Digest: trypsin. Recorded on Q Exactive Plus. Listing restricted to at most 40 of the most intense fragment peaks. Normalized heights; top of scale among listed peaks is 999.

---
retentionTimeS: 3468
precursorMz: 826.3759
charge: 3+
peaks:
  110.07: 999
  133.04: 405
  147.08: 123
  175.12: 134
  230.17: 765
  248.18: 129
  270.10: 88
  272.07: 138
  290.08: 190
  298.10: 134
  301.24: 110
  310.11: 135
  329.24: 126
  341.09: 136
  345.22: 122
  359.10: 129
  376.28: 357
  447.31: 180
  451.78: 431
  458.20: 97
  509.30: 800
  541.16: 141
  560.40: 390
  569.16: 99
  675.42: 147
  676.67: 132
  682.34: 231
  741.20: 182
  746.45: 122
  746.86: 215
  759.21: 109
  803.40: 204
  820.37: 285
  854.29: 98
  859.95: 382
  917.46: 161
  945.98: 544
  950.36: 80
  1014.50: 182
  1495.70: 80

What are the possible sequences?
#1 EC[Carbamidomethyl]C[Carbamidomethyl]HGDLLEC[Carbamidomethyl]ADDRADLAK[TMT6plex], 99%

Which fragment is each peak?
376.28 y1, 447.31 y2, 560.40 y3, 675.42 y4, 746.45 y5, 451.78 y6(2+), 509.30 y7(2+), 682.34 y10(2+), 746.86 y11(2+), 803.40 y12(2+), 859.95 y13(2+), 917.46 y14(2+), 945.98 y15(2+), 1014.50 y16(2+), 676.67 y16(3+), 290.08 b2, 759.21 b6, 272.07 b2-18, 569.16 b4-18, 741.20 b6-18, 854.29 b7-18, 950.36 b16-18(2+), 820.37 p-18(3+), 270.10 int. C[Carbamidomethyl]H-28, 298.10 int. C[Carbamidomethyl]H, 310.11 int. HGD, 458.20 int. ADDR, 110.07 imm(H), 133.04 imm(C(cam)), 230.17 cleaved tag